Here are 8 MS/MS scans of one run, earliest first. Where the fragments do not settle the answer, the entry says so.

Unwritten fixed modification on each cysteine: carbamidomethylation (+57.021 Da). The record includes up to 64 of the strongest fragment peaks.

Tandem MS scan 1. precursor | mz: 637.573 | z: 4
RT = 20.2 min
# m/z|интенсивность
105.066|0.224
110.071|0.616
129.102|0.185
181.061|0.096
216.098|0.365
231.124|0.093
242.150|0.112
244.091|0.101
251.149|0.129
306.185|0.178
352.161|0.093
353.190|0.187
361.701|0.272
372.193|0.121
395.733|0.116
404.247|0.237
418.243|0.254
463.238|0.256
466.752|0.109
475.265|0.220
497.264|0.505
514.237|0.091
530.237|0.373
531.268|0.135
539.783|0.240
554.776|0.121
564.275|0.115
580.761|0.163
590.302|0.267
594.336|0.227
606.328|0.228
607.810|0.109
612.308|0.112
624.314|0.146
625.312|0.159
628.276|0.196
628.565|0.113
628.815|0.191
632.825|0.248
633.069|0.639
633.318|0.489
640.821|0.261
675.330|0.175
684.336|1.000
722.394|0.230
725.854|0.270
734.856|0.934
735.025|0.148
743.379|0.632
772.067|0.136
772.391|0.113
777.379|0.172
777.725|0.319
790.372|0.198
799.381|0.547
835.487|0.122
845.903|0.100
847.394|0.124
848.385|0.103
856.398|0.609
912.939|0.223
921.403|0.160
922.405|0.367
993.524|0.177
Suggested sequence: SQKHLQLNETSTAN[Deamidated]HIHSRKDT via the M+1 peak
Estimated probability: 0.90
Other contenders: none found
Share of listed intensity explained: 77%
Protein's organism: Homo sapiens
Fragment matches: 606.328 y5, 743.379 y6 +H, 372.193 y6(2+), 993.524 y8 +HI, 497.264 y8(2+), 554.776 y9(2+) +N[Deamidated], 640.821 y11(2+) +TA, 734.856 y13(2+) +TS, 799.381 y14(2+) +E, 856.398 y15(2+) +N, 912.939 y16(2+) +L, 735.025 y19(3+) +HLQ, 777.725 y20(3+) +K, 216.098 b2 +SQ, 594.336 b5 +KHL, 722.394 b6 +Q, 361.701 b6(2+), 835.487 b7 +L, 418.243 b7(2+), 475.265 b8(2+) +N, 539.783 b9(2+) +E, 590.302 b10(2+) +T, 684.336 b12(2+) +ST, 777.379 b14(2+) +AN[Deamidated], 845.903 b15(2+) +H, 564.275 b15(3+), 675.330 y12-H2O(2+), 725.854 y13-H2O(2+), 790.372 y14-H2O(2+), 847.394 y15-H2O(2+), 463.238 b4-H2O, 353.190 b6-NH3(2+), 466.752 b8-NH3(2+), 531.268 b9-NH3(2+), 625.312 b11-NH3(2+), 632.825 prec-H2O(4+), 633.069 prec-NH3(4+), 242.150 int. LQ, 244.091 int. NE, 251.149 int. HL, 110.071 imm. H, 633.318 prec-NH3(4+) iso1

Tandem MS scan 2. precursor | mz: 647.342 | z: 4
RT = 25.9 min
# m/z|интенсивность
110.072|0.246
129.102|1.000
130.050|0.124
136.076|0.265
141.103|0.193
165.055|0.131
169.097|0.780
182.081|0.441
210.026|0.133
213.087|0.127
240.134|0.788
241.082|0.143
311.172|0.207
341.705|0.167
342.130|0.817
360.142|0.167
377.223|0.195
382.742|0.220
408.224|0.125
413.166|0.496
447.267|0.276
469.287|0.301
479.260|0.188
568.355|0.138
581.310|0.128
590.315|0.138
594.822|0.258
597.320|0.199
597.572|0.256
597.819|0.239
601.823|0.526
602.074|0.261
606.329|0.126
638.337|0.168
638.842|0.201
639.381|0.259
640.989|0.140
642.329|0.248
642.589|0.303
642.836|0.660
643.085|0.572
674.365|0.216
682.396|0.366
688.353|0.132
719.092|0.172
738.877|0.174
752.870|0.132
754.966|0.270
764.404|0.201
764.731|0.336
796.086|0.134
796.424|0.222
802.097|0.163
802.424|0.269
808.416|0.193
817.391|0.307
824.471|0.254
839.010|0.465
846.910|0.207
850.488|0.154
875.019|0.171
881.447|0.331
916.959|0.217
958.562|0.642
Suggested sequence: VRGGVVNAAKEEHETDEKRGKIY via the M+1 peak
Estimated probability: 0.99
Other contenders: none found
Share of listed intensity explained: 38%
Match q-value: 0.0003
Protein's organism: Homo sapiens
Fragment matches: 182.081 y1 +Y, 382.742 y6(2+), 447.267 y7(2+) +E, 688.353 y11(2+), 752.870 y12(2+) +E, 817.391 y13(2+) +E, 881.447 y14(2+) +K, 916.959 y15(2+) +A, 469.287 b5, 568.355 b6 +V, 682.396 b7 +N, 341.705 b7(2+), 377.223 b8(2+) +A, 824.471 b9 +A, 674.365 b13(2+), 738.877 b14(2+) +E, 846.910 b16(2+) +TD, 764.404 b21(3+), 802.097 b22(3+) +I, 597.320 b12-NH3(2+), 642.589 prec-H2O(4+), 642.836 prec-NH3(4+), 110.072 imm. H, 136.076 imm. Y, 597.819 b12-NH3(2+) iso1, 643.085 prec-NH3(4+) iso1

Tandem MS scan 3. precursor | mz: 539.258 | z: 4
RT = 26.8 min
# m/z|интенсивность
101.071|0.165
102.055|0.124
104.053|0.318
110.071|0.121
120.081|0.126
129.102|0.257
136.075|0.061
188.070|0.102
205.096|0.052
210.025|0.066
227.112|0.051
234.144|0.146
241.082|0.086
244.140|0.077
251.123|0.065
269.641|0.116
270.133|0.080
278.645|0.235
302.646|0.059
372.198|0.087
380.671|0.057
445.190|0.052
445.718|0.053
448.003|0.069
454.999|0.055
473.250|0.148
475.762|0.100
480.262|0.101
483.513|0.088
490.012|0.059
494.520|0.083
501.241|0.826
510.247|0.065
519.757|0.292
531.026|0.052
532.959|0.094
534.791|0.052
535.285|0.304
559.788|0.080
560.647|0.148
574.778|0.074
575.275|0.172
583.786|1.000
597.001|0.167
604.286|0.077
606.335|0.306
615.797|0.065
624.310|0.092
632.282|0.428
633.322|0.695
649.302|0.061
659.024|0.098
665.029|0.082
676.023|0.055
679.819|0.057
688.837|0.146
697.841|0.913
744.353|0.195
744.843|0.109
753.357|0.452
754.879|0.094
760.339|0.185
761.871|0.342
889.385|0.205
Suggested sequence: SRQEMQEVQSSRSGR[Methyl]GGNF
Estimated probability: 0.20
Other contenders: SRQEMQEVQSSR[Methyl]SGRGGNF, probability 0.15
Fragment matches (first sequence): 519.757 y10(2+), 583.786 y11(2+) +Q, 633.322 y12(2+) +V, 697.841 y13(2+) +E, 761.871 y14(2+) +Q, 244.140 b2 +SR, 372.198 b3 +Q, 501.241 b4 +E, 251.123 b4(2+), 632.282 b5 +M, 760.339 b6 +Q, 380.671 b6(2+), 889.385 b7 +E, 445.190 b7(2+), 604.286 y6-NH3, 302.646 y6-NH3(2+), 574.778 y11-H2O(2+), 575.275 y11-NH3(2+), 624.310 y12-H2O(2+), 688.837 y13-H2O(2+), 753.357 y14-NH3(2+), 227.112 b2-NH3, 101.071 imm. Q, 102.055 imm. E, 104.053 imm. M, 120.081 imm. F

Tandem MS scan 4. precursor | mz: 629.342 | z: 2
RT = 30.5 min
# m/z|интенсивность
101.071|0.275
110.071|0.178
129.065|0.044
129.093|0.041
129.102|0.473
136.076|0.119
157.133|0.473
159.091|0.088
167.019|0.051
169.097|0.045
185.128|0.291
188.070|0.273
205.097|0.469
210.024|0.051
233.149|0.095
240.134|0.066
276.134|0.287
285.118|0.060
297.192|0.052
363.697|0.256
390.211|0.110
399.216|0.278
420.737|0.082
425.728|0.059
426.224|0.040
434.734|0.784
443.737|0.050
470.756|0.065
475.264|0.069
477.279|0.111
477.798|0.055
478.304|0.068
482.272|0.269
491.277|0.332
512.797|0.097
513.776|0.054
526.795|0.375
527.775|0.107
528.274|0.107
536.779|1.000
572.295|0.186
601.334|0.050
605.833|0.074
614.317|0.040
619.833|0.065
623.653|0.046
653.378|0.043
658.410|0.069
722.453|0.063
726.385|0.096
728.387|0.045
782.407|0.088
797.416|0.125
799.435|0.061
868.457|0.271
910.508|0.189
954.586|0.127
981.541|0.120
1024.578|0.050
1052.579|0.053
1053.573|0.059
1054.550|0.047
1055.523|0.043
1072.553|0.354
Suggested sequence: LAPSRQEKAAW via the M+1 peak
Estimated probability: 0.99
Other contenders: none found
Share of listed intensity explained: 54%
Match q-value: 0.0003
Protein's organism: Homo sapiens
Fragment matches: 205.097 y1 +W, 276.134 y2 +A, 475.264 y4 +KA, 1072.553 y9, 536.779 y9(2+), 572.295 y10(2+) +A, 185.128 b2 +LA, 782.407 b7, 910.508 b8 +K, 981.541 b9 +A, 491.277 b9(2+), 1052.579 b10 +A, 526.795 b10(2+), 1054.550 y9-H2O, 1055.523 y9-NH3, 527.775 y9-H2O(2+), 482.272 b9-H2O(2+), 157.133 a2, 619.833 prec-H2O(2+), 169.097 int. AP, 726.385 int. PSRQEK, 101.071 imm. Q, 159.091 imm. W, 528.274 y9-H2O(2+) iso1, 1053.573 b10 iso1

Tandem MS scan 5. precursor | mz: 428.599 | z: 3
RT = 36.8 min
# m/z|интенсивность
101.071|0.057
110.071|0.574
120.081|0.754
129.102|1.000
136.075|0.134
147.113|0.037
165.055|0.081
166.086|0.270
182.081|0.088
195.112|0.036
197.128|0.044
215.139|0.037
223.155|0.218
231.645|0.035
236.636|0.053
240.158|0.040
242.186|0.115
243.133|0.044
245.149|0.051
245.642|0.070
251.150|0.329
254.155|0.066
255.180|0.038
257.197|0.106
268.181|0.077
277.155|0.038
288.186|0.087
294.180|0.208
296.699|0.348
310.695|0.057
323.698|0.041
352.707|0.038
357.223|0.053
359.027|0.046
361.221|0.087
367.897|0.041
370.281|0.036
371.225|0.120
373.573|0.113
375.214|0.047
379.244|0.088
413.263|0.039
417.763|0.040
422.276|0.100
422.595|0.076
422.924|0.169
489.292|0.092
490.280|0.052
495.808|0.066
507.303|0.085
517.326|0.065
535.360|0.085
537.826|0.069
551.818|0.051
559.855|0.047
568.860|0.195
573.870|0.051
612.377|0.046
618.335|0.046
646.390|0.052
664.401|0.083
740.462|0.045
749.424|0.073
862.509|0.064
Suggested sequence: HLKQIEIKKF
Estimated probability: 0.99
Other contenders: none found
Share of listed intensity explained: 61%
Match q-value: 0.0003
Protein's organism: Homo sapiens
Cleavage: one end was not made by the enzyme
Fragment matches: 166.086 y1 +F, 294.180 y2 +K, 422.276 y3 +K, 535.360 y4 +I, 268.181 y4(2+), 664.401 y5 +E, 517.326 y8(2+) +KQI, 573.870 y9(2+) +L, 251.150 b2 +HL, 379.244 b3 +K, 507.303 b4 +Q, 254.155 b4(2+), 310.695 b5(2+) +I, 749.424 b6 +E, 375.214 b6(2+), 862.509 b7 +I, 495.808 b8(2+) +K, 559.855 b9(2+) +K, 277.155 y2-NH3, 646.390 y5-H2O, 323.698 y5-H2O(2+), 489.292 b4-H2O, 490.280 b4-NH3, 245.149 b4-H2O(2+), 245.642 b4-NH3(2+), 223.155 a2, 422.595 prec-H2O(3+), 422.924 prec-NH3(3+), 215.139 int. IE-CO, 242.186 int. LK, 243.133 int. IE, 257.197 int. KK, 370.281 int. IKK, 371.225 int. EIK, 101.071 imm. Q, 110.071 imm. H, 120.081 imm. F

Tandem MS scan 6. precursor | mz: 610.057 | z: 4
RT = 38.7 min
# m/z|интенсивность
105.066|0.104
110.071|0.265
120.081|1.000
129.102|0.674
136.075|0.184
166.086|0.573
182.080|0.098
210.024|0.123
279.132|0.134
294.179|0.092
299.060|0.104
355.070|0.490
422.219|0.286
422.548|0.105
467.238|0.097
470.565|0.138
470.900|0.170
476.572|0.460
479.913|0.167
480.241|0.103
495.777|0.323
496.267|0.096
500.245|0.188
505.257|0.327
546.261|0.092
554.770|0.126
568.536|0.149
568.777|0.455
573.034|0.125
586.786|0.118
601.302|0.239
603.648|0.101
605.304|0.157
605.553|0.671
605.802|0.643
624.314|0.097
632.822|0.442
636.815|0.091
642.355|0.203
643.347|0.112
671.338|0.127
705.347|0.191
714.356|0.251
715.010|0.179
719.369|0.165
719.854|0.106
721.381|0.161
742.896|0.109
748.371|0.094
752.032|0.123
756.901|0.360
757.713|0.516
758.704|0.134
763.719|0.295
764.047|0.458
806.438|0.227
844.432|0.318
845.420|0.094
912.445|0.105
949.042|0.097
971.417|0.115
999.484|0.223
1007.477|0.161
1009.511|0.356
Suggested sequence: REIKDQNDHKYPFDRAEKF via the M+1 peak
Estimated probability: 0.90
Other contenders: none found
Share of listed intensity explained: 54%
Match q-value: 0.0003
Protein's organism: Homo sapiens
Fragment matches: 166.086 y1 +F, 294.179 y2 +K, 1009.511 y8, 505.257 y8(2+), 586.786 y9(2+) +Y, 719.369 y11(2+) +HK, 479.913 y11(3+), 642.355 b5, 999.484 b8 +QND, 500.245 b8(2+), 568.777 b9(2+) +H, 632.822 b10(2+) +K, 422.219 b10(3+), 714.356 b11(2+) +Y, 476.572 b11(3+), 715.010 b17(3+), 757.713 b18(3+) +K, 624.314 b10-NH3(2+), 705.347 b11-H2O(2+), 605.304 prec-H2O(4+), 605.553 prec-NH3(4+), 110.071 imm. H, 120.081 imm. F, 136.075 imm. Y, 605.802 prec-NH3(4+) iso1

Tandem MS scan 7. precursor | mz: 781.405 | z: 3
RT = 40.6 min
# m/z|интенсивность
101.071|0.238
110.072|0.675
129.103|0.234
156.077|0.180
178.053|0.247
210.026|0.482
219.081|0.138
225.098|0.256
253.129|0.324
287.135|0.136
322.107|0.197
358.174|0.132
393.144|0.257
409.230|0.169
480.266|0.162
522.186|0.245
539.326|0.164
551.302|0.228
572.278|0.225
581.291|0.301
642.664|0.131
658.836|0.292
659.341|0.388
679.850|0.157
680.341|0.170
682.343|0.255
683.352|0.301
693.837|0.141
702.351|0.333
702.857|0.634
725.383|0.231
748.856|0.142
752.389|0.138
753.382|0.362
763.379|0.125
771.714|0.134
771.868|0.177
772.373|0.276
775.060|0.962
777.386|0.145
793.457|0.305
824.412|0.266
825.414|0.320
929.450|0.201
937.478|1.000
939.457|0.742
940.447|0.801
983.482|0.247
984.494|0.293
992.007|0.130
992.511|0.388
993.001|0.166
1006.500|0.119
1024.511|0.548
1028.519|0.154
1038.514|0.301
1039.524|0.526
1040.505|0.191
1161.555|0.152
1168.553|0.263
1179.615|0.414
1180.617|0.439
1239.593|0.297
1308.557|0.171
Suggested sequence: ASQAPSRSPTPVHSPDADRPGPL via the M+2 peak
Estimated probability: 0.90
Other contenders: none found
Share of listed intensity explained: 45%
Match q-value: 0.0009
Protein's organism: Homo sapiens
Fragment matches: 539.326 y5, 725.383 y7 +AD, 937.478 y9 +PD, 1024.511 y10 +S, 1161.555 y11 +H, 581.291 y11(2+), 992.007 y19(2+), 287.135 b3 +ASQ, 358.174 b4 +A, 983.482 b10, 1179.615 b12 +PV, 658.836 b13(2+) +H, 702.351 b14(2+) +S, 1006.500 y10-H2O, 572.278 y11-H2O(2+), 680.341 b7-H2O, 693.837 b14-NH3(2+), 775.060 prec-NH3(3+), 101.071 imm. Q, 110.072 imm. H, 659.341 b13(2+) iso1, 702.857 b14(2+) iso1, 992.511 y19(2+) iso1, 1180.617 b12 iso1

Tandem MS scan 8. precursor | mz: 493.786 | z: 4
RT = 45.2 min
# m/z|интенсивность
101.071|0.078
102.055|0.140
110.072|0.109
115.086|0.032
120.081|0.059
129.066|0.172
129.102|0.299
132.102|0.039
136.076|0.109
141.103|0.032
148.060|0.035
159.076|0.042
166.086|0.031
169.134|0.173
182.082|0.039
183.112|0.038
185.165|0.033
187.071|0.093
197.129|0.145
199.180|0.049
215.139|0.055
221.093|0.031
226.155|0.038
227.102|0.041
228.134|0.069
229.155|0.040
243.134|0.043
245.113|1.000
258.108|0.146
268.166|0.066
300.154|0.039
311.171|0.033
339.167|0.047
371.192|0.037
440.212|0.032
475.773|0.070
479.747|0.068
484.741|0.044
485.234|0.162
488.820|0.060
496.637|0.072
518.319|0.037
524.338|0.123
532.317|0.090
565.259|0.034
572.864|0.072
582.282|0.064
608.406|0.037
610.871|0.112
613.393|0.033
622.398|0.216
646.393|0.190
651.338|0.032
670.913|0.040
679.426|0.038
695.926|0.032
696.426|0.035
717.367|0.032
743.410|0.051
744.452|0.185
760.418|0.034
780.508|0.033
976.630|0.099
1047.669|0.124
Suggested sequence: AGELNPVAPKAQKKVPVPE
Estimated probability: 0.99
Other contenders: none found
Share of listed intensity explained: 59%
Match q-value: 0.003
Protein's organism: Homo sapiens
Cleavage: one end was not made by the enzyme
Fragment matches: 148.060 y1 +E, 245.113 y2 +P, 610.871 y11(2+), 646.393 y12(2+) +A, 695.926 y13(2+) +V, 744.452 y14(2+) +P, 496.637 y14(3+), 129.066 b2 +AG, 258.108 b3 +E, 371.192 b4 +L, 485.234 b5 +N, 582.282 b6 +P, 227.102 y2-H2O, 565.259 b6-NH3, 101.071 a2, 159.076 int. GE-CO, 169.134 int. PV-CO, 187.071 int. GE, 197.129 int. PV, 215.139 int. EL-CO, 226.155 int. PK, 228.134 int. LN, 243.134 int. EL, 268.166 int. PVA, 300.154 int. GEL, 311.171 int. NPV, 102.055 imm. E, 696.426 y13(2+) iso1

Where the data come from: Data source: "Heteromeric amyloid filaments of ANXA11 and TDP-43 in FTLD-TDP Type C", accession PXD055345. Sample source (organism): Homo sapiens. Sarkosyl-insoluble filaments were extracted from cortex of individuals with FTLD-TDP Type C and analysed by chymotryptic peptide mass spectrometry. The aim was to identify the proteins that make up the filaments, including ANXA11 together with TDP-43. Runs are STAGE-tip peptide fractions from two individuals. The sample: material: prefrontal cortex, sarkosyl-insoluble filament extract; clinical group: FTLD-TDP type C; extract: sarkosyl-insoluble, chymotrypsin digest; fraction: 3. Digest: chymotrypsin. Instrument used: Q Exactive Plus. Fragmentation used: HCD.